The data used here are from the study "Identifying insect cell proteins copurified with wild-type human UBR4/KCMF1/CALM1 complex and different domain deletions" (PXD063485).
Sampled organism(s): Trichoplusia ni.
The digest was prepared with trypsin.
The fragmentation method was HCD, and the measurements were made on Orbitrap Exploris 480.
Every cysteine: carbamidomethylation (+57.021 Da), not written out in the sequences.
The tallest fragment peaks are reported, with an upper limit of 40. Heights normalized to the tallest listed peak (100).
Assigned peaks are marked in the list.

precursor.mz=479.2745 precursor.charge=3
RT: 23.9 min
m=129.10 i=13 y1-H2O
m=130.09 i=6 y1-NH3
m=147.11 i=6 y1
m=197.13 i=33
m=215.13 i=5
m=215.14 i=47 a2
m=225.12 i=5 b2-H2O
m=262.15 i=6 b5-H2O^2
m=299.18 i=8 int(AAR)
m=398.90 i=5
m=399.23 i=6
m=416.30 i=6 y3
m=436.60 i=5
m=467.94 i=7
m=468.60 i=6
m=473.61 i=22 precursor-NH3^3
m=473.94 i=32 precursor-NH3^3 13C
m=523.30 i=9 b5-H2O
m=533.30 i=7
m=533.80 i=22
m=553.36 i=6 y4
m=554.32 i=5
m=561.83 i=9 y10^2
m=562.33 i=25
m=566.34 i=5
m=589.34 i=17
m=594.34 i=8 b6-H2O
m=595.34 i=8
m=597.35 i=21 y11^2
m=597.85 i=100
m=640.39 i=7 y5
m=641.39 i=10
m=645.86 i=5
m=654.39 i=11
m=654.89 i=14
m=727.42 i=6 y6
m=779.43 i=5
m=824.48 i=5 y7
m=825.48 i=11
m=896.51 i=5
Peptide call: ELAARAPSSHRLK (0.99)
Formula: C61H106N22O18; Theoretical neutral mass: 1434.8055 Da; Matched intensity: 41%; Bond coverage: 8 of 12; Protein: Actin-like protein 6A isoform X1 (LOC113499955, A0A7E5W841); Neutral mass: 1434.802 Da; Residues the ladder does not order: E1-L2, A4-A6, R11-L12